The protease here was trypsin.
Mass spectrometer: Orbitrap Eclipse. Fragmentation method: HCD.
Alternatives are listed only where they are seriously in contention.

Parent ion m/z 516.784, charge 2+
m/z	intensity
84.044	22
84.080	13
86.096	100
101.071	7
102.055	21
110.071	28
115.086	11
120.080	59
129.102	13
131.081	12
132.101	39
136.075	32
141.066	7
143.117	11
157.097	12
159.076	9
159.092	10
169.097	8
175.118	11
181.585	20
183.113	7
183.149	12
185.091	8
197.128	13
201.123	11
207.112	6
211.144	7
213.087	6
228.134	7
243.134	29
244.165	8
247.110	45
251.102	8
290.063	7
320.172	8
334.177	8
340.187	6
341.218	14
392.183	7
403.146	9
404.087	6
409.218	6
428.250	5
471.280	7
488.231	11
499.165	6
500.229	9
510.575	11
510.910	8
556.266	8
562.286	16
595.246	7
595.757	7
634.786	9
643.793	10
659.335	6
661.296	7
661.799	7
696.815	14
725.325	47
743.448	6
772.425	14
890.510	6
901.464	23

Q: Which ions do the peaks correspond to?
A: 86.096 -> imm. L/I | 132.101 -> y1 | 136.075 -> imm. Y | 243.134 -> y2-H2O | 901.464 -> b8 | 84.044 -> imm. E-H2O | 102.055 -> imm. E | 562.286 -> b5 | 772.425 -> b7 | 143.117 -> a2 | 334.177 -> b3 | 471.280 -> y4 | 392.183 -> int. YLD | 659.335 -> b6 | 340.187 -> int. PLE

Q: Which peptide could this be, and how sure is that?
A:
#1 VAYLDPLEL: 0.98

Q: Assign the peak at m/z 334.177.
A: The peak at m/z 334.177 is b3: the first 3 residues (VAY), charge 1+.

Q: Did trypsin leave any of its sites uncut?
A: Zero missed sites.

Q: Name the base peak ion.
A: m/z 86.096 = imm. L/I; the immonium ion of leucine or isoleucine.